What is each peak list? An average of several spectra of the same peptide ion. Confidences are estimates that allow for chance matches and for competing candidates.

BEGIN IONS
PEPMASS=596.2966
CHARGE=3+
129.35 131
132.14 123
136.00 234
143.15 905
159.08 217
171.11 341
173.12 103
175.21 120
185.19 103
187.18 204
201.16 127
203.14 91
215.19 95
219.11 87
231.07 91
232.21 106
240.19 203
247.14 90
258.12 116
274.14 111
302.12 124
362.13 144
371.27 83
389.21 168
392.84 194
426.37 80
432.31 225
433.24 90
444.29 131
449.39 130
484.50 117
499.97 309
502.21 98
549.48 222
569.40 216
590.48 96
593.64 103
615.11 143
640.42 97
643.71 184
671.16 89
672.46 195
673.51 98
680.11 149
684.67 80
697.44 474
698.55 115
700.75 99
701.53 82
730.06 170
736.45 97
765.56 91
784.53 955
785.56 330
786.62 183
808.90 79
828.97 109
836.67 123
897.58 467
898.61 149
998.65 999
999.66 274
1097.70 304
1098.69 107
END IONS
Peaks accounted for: 143.15: a2, 171.11: b2, 175.21: y1, 215.19: y2-NH3, 232.21: y2, 240.19: b3-H2O, 392.84: y8++, 432.31: y4, 433.24: y4 M+1, 444.29: b5, 449.39: y9++, 499.97: y10++, 549.48: y11++, 569.40: y5, 590.48: p-H2O+++, 615.11: y12++, 640.42: y6, 672.46: y13++, 697.44: y7, 698.55: y7 M+1, 730.06: y14++, 765.56: y15++, 784.53: y8, 785.56: y8 M+1, 808.90: y16++, 897.58: y9, 898.61: y9 M+1, 998.65: y10, 999.66: y10 M+1, 1097.70: y11, 1098.69: y11 M+1
Assignment: GLSADDMVTLSGAHSIGR (confident)
Calculated mass: 1785.8679 Da

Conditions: The sample under study is from Zea mays. Fragmentation = HCD. The fragment scans are low resolution (about ±0.5 m/z).